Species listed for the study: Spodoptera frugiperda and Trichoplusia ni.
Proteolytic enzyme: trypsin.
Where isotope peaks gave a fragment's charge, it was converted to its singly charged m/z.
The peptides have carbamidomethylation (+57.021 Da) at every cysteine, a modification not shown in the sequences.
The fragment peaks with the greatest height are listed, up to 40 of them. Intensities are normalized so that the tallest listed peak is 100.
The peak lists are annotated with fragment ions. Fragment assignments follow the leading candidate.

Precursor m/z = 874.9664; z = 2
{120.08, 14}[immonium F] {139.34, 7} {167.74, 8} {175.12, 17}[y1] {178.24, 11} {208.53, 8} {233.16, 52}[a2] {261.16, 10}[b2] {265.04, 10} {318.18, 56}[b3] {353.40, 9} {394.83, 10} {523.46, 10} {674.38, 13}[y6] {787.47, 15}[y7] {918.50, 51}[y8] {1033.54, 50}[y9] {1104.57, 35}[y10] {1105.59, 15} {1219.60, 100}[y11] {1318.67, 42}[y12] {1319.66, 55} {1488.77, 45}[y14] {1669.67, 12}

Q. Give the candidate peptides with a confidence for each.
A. FIGLVDADMITGLIDR (0.99)

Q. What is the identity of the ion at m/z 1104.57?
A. Ion y10 is the peak at m/z 1104.57: the last 10 residues (ADMITGLIDR), charge 1+.

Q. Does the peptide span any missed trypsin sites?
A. Zero missed sites.

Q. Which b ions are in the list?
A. b2 and b3.

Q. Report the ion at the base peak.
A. At m/z 1219.60 the ion is y11, which denotes the last 11 residues (DADMITGLIDR), charge 1+.